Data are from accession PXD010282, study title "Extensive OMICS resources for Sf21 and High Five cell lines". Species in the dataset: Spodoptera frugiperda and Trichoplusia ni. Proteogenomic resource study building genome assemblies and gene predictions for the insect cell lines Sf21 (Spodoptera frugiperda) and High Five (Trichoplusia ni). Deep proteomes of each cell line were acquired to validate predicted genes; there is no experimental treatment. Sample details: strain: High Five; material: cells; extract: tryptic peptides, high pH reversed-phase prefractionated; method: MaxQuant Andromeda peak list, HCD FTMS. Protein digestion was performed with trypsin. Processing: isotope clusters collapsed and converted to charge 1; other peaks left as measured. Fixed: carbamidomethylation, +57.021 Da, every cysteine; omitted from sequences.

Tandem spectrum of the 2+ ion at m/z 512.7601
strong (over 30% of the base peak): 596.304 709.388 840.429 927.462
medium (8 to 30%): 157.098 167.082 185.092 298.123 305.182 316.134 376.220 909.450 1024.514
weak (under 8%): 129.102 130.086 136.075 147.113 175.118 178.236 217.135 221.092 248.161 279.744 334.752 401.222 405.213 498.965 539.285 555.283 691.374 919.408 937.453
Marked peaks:
| m/z | ion |
|---|---|
| 147.11 | y1 +K |
| 248.16 | y2 +T |
| 305.18 | y3 +G |
| 376.22 | y4 +A |
| 539.29 | y5 +Y |
| 596.30 | y6 +G |
| 709.39 | y7 +L |
| 840.43 | y8 +M |
| 927.46 | y9 +S |
| 185.09 | b2 +PS |
| 316.13 | b3 +M |
| 129.10 | y1-H2O |
| 130.09 | y1-NH3 |
| 691.37 | y7-H2O |
| 909.45 | y9-H2O |
| 167.08 | b2-H2O |
| 298.12 | b3-H2O |
| 157.10 | a2 |
| 1024.51 | precursor |
| 221.09 | int(GY) |
| 405.21 | int(LGYA) |
| 136.08 | imm Y |
Peptide: PSMLGYAGTK
Probability: 99%
Mods: none; Calculated monoisotopic mass: 1023.5059 Da; Precursor error: -0.3 ppm; Intensity explained: 95%; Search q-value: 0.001; Order not shown by the fragments: none